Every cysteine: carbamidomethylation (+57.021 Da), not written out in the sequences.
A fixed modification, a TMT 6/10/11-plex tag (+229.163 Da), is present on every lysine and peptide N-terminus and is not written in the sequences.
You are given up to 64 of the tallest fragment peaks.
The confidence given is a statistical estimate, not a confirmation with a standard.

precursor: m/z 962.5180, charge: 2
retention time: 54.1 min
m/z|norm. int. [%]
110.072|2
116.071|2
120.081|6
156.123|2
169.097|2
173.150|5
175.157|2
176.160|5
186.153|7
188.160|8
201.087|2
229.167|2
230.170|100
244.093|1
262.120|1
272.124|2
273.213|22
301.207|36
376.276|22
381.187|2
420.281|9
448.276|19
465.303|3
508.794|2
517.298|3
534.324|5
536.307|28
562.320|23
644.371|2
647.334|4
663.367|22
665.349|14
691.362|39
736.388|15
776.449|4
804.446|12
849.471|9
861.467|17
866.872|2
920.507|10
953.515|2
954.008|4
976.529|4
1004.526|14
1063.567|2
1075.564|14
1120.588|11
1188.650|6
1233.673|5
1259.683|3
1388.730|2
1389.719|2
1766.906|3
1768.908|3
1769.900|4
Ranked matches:
- AFNELGE(me)ALAECK (0.90)
Modified residues: methylation on E7
Calculated monoisotopic mass: 1923.0177 Da
Matched intensity: 88%
Bonds covered: 12 of 12
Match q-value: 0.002
Source protein: Myosin-binding protein C, fast-type (Mybpc2, Q5XKE0)
Location: 1117-1129
Organism: Mus musculus
Measured neutral mass: 1923.021 Da
Residues the ladder does not order: none
Assigned peaks: imm F at 120.081 | internal GE(me) at 201.087 | cleaved tag at 230.170 | internal NE at 244.093 | internal FN at 262.120 | internal GE(me)A at 272.124 | a1 at 273.213 | b1 at 301.207 | y1 at 376.276 | a2 at 420.281 | b2 at 448.276 | a3 at 534.324 | y2 at 536.307 | b3 at 562.320 | y3-H2O at 647.334 | a4 at 663.367 | y3 at 665.349 | b4 at 691.362 | y4 at 736.388 | a5 at 776.449 | b5 at 804.446 | y5 at 849.471 | b6 at 861.467 | y6 at 920.507 | prec-H2O++ at 953.515 | prec-NH3++ at 954.008 | a7 at 976.529 | b7 at 1004.526 | y7 at 1063.567 | b8 at 1075.564 | y8 at 1120.588 | b9 at 1188.650 | y9 at 1233.673 | b10 at 1259.683 | b11 at 1388.730

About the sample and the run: Sample: Mus musculus. Digestion enzyme: trypsin. Instrument = Q Exactive; fragmentation = HCD.